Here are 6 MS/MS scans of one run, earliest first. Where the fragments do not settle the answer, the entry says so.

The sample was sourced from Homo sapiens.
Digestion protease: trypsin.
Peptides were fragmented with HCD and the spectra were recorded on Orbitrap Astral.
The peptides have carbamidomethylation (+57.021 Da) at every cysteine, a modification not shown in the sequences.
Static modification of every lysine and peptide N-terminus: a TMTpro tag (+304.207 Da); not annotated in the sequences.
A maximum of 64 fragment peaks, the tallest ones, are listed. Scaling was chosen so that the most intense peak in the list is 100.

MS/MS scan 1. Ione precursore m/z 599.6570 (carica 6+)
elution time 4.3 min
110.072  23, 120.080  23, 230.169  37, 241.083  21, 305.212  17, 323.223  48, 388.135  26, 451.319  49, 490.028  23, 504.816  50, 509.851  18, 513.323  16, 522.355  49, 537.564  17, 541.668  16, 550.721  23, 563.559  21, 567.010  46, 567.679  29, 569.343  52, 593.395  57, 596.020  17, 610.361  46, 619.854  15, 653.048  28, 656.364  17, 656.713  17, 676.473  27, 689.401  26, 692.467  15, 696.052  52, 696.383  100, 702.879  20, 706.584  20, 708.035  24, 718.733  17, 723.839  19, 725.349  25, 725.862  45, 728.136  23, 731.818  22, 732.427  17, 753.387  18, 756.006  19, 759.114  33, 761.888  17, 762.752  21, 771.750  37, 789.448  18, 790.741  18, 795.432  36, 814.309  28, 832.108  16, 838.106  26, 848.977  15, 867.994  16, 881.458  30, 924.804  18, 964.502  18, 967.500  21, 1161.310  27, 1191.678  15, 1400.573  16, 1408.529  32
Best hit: KEAAEEKEEEPEAEEEEVAAK at M+2
Chance of being right: 99%
PTMs: only the fixed ones | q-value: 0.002 | Organism: Homo sapiens | Order not shown by the fragments: K1-A4, E6-K7, P11-E14
What each peak is:
451.319 → y1
522.355 → y2
593.395 → y3
692.467 → y4
753.387 → y11^2
504.816 → b4^2
569.343 → b5^2
567.010 → b7^3
653.048 → b9^3
696.052 → b10^3
838.106 → b14^3
388.135 → int(EEE)
305.212 → cleaved tag
696.383 → b10^3+i

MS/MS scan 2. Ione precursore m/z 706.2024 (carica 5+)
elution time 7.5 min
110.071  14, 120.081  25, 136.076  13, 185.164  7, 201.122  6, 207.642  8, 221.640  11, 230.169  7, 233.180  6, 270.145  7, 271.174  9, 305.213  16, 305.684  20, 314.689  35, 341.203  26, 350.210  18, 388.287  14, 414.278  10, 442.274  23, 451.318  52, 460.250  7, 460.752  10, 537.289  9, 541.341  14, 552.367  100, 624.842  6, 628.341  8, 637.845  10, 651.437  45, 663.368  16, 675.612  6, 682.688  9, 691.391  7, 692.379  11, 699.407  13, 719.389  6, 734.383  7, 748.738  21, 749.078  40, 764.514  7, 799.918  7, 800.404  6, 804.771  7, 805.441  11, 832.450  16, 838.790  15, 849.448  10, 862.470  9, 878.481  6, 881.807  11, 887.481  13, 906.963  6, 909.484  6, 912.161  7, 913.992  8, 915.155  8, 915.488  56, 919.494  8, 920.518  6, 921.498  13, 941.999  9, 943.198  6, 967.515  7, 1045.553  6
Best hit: HVSAYGPGLSHGMVNKPATFTIVTK at M+2
Chance of being right: 98%
PTMs: only the fixed ones | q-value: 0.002 | Organism: Homo sapiens | Order not shown by the fragments: P7-G8, L9-G12, N15-K16, P17-A18, T19-F20
What each peak is:
451.318 → y1
552.367 → y2
651.437 → y3
764.514 → y4
442.274 → b1
221.640 → b1^2
541.341 → b2
271.174 → b2^2
314.689 → b3^2
699.407 → b4
350.210 → b4^2
862.470 → b5
919.494 → b6
460.250 → b6^2
537.289 → b8^2
734.383 → b12^2
799.918 → b13^2
849.448 → b14^2
748.738 → b16^3
804.771 → b18^3
887.481 → b20^3
305.684 → b3-H2O^2
341.203 → b4-H2O^2
628.341 → b10-H2O^2
414.278 → a1
201.122 → int(LS)
270.145 → int(PAT)
110.071 → Imm-H
120.081 → Imm-F
136.076 → Imm-Y
305.213 → cleaved tag
460.752 → b6^2+i
749.078 → b16^3+i

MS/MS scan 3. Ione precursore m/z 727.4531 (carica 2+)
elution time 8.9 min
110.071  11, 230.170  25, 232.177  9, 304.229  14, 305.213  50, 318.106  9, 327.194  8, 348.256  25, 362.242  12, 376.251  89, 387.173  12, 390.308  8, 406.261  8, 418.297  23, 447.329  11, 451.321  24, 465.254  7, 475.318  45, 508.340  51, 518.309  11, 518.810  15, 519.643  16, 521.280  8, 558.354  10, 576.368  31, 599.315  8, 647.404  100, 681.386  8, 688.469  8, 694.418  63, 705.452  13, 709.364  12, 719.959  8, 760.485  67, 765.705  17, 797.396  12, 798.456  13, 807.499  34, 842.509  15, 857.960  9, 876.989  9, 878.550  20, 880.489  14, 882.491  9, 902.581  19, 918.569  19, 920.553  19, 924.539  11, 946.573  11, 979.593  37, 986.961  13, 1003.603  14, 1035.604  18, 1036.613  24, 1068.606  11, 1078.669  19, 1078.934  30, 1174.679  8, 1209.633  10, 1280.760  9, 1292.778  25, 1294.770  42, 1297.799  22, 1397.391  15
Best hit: AVTALWGK
Chance of being right: 99%
PTMs: only the fixed ones | Error: -2.3 ppm | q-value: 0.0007 | Organism: Homo sapiens | Order not shown by the fragments: none
What each peak is:
451.321 → y1
508.340 → y2
694.418 → y3
807.499 → y4
878.550 → y5
979.593 → y6
1078.669 → y7
376.251 → b1
475.318 → b2
576.368 → b3
647.404 → b4
760.485 → b5
946.573 → b6
1003.603 → b7
558.354 → b3-H2O
348.256 → a1
447.329 → a2
918.569 → a6
305.213 → cleaved tag

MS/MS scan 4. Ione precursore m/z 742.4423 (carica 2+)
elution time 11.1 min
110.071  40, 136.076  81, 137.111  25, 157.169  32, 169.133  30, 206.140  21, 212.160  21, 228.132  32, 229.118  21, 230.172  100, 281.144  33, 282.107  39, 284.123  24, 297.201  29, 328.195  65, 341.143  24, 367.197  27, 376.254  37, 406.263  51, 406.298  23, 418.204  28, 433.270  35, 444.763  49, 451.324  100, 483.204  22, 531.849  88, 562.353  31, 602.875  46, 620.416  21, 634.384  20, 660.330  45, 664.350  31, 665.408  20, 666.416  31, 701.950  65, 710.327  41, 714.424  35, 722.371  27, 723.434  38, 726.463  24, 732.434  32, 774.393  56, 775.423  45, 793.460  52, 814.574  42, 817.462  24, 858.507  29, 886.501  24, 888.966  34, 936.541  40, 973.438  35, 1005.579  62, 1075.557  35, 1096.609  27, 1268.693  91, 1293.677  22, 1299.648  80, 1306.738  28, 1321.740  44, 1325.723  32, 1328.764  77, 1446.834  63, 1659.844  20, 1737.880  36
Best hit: TFLGYFK
Chance of being right: 60%
Lower-ranked matches: another sequence or form 40%
What each peak is:
451.324 → y1
406.263 → b1
666.416 → b3
723.434 → b4
886.501 → b5
858.507 → a5
136.076 → Imm-Y

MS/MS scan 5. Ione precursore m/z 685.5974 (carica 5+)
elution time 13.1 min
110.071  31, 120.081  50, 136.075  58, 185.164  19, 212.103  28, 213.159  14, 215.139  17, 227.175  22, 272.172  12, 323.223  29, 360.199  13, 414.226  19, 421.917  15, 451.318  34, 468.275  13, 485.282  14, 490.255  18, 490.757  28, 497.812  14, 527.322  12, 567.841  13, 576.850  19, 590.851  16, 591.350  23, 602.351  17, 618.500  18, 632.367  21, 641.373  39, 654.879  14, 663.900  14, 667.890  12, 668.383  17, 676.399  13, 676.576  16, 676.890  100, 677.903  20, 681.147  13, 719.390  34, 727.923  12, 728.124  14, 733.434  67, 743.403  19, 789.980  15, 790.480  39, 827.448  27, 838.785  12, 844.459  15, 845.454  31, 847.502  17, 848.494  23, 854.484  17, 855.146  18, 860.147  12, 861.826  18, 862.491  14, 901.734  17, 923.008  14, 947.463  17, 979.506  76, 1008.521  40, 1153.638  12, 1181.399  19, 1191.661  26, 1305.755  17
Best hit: KQEWTAIIPNSQLIVIPYPHNVPR at M+2
Chance of being right: 90%
PTMs: only the fixed ones | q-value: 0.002 | Organism: Homo sapiens | Order not shown by the fragments: K1-E3, P9-I14, V15-I16, P17-Y18, P19-H20, N21-V22, P23-R24
What each peak is:
272.172 → y2
485.282 → y4
719.390 → y6
360.199 → y6^2
979.506 → y8
490.255 → y8^2
1191.661 → y10
497.812 → b3^2
590.851 → b4^2
641.373 → b5^2
676.890 → b6^2
733.434 → b7^2
789.980 → b8^2
632.367 → b5-H2O^2
667.890 → b6-H2O^2
668.383 → b6-NH3^2
110.071 → Imm-H
136.075 → Imm-Y
490.757 → y8^2+i
591.350 → b4^2+i
790.480 → b8^2+i

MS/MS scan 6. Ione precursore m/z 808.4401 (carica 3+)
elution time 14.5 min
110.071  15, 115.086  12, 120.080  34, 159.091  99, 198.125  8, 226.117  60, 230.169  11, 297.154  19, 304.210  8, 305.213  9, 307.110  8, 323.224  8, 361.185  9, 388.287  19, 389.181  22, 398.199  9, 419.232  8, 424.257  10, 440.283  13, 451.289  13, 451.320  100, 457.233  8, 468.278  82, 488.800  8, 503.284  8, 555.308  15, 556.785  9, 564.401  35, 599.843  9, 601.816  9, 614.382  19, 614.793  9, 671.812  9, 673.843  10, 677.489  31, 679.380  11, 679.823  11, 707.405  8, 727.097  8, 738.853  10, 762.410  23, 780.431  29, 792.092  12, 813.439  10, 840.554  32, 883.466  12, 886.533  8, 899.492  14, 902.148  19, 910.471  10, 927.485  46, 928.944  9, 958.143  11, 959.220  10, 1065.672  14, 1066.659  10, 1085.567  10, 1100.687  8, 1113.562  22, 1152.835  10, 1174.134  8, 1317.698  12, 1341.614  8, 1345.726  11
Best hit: YPNTFWMNPQYLIK
Chance of being right: 99%
PTMs: only the fixed ones | Error: -0.8 ppm | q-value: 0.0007 | Organism: Homo sapiens | Order not shown by the fragments: P2-N3, M7-N8, P9-Q10
What each peak is:
451.320 → y1
564.401 → y2
677.489 → y3
840.554 → y4
1065.672 → y6
468.278 → b1
679.380 → b3
780.431 → b4
927.485 → b5
1113.562 → b6
762.410 → b4-H2O
910.471 → b5-NH3
1341.614 → b8-NH3
440.283 → a1
899.492 → a5
1085.567 → a6
198.125 → int(PQ-CO)
226.117 → int(PQ)
389.181 → int(PQY)
120.080 → Imm-F
159.091 → Imm-W
305.213 → cleaved tag